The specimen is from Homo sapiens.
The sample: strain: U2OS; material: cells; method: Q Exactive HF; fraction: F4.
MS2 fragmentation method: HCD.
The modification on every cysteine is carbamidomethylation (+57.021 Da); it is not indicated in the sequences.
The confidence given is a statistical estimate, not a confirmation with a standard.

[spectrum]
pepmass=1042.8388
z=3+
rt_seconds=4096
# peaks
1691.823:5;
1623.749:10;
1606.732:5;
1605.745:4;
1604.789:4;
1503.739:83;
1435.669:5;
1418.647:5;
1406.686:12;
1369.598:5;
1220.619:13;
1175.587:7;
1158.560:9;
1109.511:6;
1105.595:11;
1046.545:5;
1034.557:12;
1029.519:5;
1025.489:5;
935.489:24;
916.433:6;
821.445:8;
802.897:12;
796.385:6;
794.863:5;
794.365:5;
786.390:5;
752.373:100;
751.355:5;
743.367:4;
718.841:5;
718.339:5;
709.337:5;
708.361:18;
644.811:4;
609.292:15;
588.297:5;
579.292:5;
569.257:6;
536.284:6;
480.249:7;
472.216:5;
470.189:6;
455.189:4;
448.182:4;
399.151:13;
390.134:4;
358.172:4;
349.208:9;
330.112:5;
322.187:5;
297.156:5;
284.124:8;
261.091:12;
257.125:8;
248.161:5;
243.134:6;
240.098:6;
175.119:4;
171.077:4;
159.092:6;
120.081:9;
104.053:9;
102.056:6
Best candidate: DAQ(deam)RKWFLEMESTPGEDAVNIVEMTTK
Confidence: 0.95
Modifications: deamidation on Q3
Formula: C135H212N34O47S2
Mass error: +8.3 ppm
Protein: Tigger transposable element-derived protein 1 (TIGD1, Q96MW7)
Protein positions: 464-490
Precursor neutral mass: 3125.495 Da
Order taken from the database: D1-R4, K5-W6, F7-L8, M10-E11, G15-E16, T26-K27
What each peak is:
102.056: E immonium
104.053: M immonium
120.081: F immonium
159.092: W immonium
243.134: int LE
248.161: y2
261.091: int EM
284.124: int PGE
349.208: y3
390.134: int EME
399.151: int PGED
455.189: b4-NH3
470.189: int PGEDA
472.216: b4
480.249: y4
569.257: int PGEDAV
579.292: b9-H2O(2+)
588.297: b9(2+)
609.292: y5
644.811: b10-H2O(2+)
708.361: y6
709.337: b11-H2O(2+)
718.339: b11(2+)
718.841: b11(2+) isotope
743.367: y14-H2O(2+)
752.373: y14(2+)
786.390: b6
802.897: y15(2+)
821.445: y7
916.433: b7-NH3
935.489: y8
1029.519: b8-NH3
1034.557: y9
1046.545: b8
1105.595: y10
1158.560: b9-NH3
1175.587: b9
1220.619: y11
1406.686: y13
1418.647: b11-NH3
1435.669: b11
1503.739: y14
1604.789: y15
1605.745: b13-H2O
1606.732: b13-NH3
1623.749: b13
1691.823: y16